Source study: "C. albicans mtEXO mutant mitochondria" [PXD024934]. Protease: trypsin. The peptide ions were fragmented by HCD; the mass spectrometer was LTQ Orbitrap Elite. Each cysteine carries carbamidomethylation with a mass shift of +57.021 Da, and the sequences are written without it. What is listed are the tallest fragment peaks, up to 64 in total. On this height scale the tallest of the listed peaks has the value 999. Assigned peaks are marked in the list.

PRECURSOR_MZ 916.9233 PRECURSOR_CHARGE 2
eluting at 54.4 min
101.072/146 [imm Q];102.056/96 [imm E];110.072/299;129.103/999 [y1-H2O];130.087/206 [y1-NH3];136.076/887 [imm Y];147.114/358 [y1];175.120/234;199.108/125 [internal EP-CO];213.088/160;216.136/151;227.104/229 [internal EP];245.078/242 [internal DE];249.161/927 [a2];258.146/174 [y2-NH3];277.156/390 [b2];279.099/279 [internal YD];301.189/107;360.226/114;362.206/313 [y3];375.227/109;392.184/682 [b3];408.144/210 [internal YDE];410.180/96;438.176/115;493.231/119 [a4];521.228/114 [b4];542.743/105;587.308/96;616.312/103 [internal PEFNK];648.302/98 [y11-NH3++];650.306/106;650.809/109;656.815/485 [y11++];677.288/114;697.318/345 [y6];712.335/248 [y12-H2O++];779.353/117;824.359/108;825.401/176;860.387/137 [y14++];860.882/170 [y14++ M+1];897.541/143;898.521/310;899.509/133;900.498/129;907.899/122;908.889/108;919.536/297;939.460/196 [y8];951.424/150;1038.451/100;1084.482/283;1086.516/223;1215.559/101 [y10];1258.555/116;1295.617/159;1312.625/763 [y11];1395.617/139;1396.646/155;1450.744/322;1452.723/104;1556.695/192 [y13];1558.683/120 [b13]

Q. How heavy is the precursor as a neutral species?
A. (m/z − 1.00728) × 2 = 1831.832 Da.

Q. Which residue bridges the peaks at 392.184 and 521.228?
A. A residue mass of 129.043, that of glutamate (E), matches the observed gap of 129.044.

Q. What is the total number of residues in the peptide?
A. Number of residues: 15.

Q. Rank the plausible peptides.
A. IYDEPEFNKGYDSQK
Probability: 0.99

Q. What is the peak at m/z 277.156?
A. m/z 277.156 is labelled b2, which refers to the first 2 residues (IY), charge 1+.

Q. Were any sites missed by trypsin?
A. Total missed: 1 (after K9).

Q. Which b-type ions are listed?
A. b2, b3, b4 and b13.

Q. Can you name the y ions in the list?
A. y1, y3, y6, y8, y10, y11, y13 and y14.